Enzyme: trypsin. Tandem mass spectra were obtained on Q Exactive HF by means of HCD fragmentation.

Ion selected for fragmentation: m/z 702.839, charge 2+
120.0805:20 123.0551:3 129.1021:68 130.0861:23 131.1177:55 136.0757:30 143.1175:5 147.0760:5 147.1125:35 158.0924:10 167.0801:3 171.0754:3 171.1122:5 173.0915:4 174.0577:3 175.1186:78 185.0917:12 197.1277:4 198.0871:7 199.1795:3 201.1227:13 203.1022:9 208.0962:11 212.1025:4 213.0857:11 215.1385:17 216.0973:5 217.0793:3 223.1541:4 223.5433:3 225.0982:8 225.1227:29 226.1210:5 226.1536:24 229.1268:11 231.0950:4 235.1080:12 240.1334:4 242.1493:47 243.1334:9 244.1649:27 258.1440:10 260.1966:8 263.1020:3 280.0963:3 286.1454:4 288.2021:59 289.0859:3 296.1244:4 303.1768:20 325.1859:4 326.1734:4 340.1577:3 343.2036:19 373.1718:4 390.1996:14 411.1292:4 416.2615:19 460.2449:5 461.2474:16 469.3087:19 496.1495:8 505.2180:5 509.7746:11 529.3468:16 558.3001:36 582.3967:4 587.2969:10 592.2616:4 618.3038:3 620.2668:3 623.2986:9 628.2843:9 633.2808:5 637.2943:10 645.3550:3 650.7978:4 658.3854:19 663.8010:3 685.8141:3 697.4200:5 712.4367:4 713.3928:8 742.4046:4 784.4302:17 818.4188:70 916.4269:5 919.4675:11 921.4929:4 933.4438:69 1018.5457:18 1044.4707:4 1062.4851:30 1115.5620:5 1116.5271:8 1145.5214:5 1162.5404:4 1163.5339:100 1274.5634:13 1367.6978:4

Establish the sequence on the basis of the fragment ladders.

The precursor ion (m/z 702.839, charge 2+) has a neutral mass of 1403.663 Da.

y ladder (C-terminus first), start = water + proton (19.018):
y1 175.1186: +156.1008 = R
y2 303.1768: +128.0582 = Q
y3 416.2615: +113.0847 = L/I
y4 529.3468: +113.0853 = L/I
y5 658.3854: +129.0386 = E
y6 818.4188: +160.0334 = C(+57.02)
y7 933.4438: +115.0250 = maybe D
y8 1062.4851: +129.0413 = E
y9 1163.5339: +101.0488 = T
Remaining mass between the last y ion and MH+: 241.14 = a gap, perhaps L/I + Q

Sequence with mass gaps: {241.14}TE{115.0250}C[+57.0215]ELLQR. L = Leu or Ile.

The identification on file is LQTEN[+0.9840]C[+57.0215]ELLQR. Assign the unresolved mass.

Gap 241.14 -> LQ (241.143)
Gap 115.0250 -> N[+0.9840] (115.027)
The peptide's calculated mass is 1403.671 Da.

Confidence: 0.99
Fragment ions: y1 175.1186, y2 303.1768, y3 416.2615, y4 529.3468, y5 658.3854, y6 818.4188, y7 933.4438, y8 1062.4851, y9 1163.5339, b2 242.1493, y1-NH3 158.0924, y8-H2O 1044.4707, y9-H2O 1145.5214, y10-NH3 1274.5634, y10-H2O++ 637.2943, b2-NH3 225.1227, b3-H2O 325.1859, b3-NH3 326.1734, int. TE-CO 203.1022, int. TE-H2O 213.0857, int. EL-CO 215.1385, int. TE 231.0950, int. EL 243.1334